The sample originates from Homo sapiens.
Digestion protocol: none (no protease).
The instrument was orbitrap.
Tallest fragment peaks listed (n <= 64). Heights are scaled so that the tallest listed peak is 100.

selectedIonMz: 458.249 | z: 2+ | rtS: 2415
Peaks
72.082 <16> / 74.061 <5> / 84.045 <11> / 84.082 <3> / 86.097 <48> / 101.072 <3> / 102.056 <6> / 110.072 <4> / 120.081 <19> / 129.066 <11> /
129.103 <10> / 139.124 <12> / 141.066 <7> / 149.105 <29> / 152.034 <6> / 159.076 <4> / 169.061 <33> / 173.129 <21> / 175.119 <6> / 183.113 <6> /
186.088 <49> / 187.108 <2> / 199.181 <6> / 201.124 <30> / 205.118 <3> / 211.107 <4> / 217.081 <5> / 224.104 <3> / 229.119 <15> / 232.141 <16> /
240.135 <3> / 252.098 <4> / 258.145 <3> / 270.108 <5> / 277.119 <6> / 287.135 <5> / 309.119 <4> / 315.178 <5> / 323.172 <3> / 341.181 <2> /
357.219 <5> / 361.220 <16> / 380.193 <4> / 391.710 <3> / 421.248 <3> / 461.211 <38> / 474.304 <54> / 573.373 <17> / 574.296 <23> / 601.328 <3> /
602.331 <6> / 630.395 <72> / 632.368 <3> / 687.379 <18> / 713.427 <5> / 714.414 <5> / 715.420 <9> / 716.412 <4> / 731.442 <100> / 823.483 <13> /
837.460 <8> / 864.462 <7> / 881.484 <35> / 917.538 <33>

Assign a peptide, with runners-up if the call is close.
EVIIGGDGR (98%)

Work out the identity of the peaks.
imm. V at 72.082, imm. E-H2O at 84.045, imm. L/I at 86.097, a1 at 102.056, y1 at 175.119, a2 at 201.124, b2-H2O at 211.107, b2 at 229.119, y2 at 232.141, y5 at 461.211, y6 at 574.296, y7 at 687.379